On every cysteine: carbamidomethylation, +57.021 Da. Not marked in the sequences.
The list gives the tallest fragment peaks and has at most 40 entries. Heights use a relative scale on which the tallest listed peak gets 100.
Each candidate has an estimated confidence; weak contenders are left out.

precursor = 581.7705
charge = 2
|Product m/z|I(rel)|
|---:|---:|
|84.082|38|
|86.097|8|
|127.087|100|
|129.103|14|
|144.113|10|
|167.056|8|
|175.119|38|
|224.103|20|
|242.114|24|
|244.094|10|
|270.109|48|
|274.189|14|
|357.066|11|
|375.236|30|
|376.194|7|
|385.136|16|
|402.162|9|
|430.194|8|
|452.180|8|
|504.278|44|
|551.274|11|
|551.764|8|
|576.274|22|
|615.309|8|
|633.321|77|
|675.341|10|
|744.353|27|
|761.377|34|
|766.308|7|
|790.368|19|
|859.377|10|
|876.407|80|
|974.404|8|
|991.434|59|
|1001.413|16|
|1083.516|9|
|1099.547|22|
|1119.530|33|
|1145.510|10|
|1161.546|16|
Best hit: [+43.0058]-KDDQEETVR
Conf.: likely
Alternatives: K[+43.0058]DDQEETVR [unlikely]
Protein match: Adenylate kinase (adk, A0A7H8UJV8)
Species: Enterobacter cloacae
Measured neutral mass: 1161.526 Da
Interpreted peaks, taking the likeliest candidate:
- K-NH3 immonium, 84.082
- a1, 144.113
- y1, 175.119
- internal-DQ, 244.094
- b2-NH3, 270.109
- y2, 274.189
- y3, 375.236
- b3-NH3, 385.136
- b3, 402.162
- y7-NH3++, 430.194
- y4, 504.278
- y5-H2O, 615.309
- y5, 633.321
- y6-NH3, 744.353
- y6, 761.377
- y7-NH3, 859.377
- y7, 876.407
- y8-NH3, 974.404
- y8, 991.434

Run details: The sample was taken from Enterobacter cloacae. Experimental condition: strain: ATCC 23355; material: cell lysate; extract: streptavidin enrichment of click-labelled proteins. Cleaved with trypsin. Instrument used: Q Exactive Plus. Fragment m/z values are singly charged equivalents where a charge could be assigned, and as recorded otherwise.